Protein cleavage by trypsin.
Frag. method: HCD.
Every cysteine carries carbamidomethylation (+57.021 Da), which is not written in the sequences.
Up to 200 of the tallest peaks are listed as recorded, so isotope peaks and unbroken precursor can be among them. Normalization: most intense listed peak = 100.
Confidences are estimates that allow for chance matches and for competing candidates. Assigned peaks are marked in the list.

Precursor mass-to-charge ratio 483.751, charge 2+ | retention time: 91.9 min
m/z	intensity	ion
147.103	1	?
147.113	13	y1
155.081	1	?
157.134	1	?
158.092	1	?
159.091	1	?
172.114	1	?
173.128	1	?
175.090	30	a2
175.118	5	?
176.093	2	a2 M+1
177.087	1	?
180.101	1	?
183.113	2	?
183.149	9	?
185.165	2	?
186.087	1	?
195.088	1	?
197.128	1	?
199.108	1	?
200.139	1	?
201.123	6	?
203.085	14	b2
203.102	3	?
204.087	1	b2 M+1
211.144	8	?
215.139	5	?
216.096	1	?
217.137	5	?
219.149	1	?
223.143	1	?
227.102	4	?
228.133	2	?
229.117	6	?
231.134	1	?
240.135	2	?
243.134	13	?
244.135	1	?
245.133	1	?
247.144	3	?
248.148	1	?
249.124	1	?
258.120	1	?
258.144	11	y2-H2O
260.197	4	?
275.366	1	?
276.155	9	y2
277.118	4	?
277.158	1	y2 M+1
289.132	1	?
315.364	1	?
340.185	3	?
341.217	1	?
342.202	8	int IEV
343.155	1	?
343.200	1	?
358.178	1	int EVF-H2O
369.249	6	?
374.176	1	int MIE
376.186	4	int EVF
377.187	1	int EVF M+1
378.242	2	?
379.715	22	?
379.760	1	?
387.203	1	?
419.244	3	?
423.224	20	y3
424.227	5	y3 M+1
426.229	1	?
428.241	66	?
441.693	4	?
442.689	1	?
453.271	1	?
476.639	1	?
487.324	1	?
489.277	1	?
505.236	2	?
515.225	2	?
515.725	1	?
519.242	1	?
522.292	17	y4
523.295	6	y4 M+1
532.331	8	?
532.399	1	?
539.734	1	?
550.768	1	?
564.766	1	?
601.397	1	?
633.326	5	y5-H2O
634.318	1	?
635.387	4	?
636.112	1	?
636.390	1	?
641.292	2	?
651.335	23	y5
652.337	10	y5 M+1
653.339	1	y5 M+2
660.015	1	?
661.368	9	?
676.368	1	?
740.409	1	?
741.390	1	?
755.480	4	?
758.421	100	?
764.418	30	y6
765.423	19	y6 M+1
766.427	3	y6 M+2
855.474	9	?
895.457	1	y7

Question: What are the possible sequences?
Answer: {"AMIEVFEK": 0.99}

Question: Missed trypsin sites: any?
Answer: None present.

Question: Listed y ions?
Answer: y1, y2, y3, y4, y5, y6 and y7.

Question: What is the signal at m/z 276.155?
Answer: Ion y2 is the peak at m/z 276.155: the last 2 residues (EK), charge 1+.

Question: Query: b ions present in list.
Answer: b2.